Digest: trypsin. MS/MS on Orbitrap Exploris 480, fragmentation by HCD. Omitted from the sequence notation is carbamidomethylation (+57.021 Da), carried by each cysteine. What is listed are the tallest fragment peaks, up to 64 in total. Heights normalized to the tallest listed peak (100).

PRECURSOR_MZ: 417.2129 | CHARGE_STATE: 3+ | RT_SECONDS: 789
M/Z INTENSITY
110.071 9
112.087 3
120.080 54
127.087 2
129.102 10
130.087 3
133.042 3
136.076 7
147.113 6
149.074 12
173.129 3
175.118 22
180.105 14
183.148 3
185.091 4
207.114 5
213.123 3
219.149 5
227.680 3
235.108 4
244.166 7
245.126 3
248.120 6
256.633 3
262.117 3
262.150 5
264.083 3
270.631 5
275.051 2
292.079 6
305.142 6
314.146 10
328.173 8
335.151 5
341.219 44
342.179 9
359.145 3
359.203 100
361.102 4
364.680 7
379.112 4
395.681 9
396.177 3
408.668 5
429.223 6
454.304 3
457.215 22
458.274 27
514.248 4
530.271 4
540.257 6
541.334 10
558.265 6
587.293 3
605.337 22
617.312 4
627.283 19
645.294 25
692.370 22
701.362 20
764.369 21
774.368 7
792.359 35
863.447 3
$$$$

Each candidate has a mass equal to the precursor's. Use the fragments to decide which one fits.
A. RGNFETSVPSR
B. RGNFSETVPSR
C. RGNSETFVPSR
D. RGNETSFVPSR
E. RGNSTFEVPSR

D, which is RGNETSFVPSR. b and y ions matched to peaks: 7 for A, 7 for B, 9 for C, 12 for D and 7 for E.

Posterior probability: 0.99
Marked peaks: 112.087 -> immonium R-17; 120.080 -> immonium F; 175.118 -> y1; 180.105 -> y3^2+; 185.091 -> internal PS; 207.114 -> internal SF-28; 235.108 -> internal SF; 245.126 -> y2-17; 262.150 -> y2; 270.631 -> b5-18^2+; 314.146 -> b6-18^2+; 328.173 -> b3; 342.179 -> y3-17; 359.203 -> y3; 429.223 -> a4; 457.215 -> b4; 458.274 -> y4; 530.271 -> a5; 558.265 -> b5; 605.337 -> y5; 627.283 -> b6-18; 645.294 -> b6; 692.370 -> y6; 764.369 -> a7; 792.359 -> b7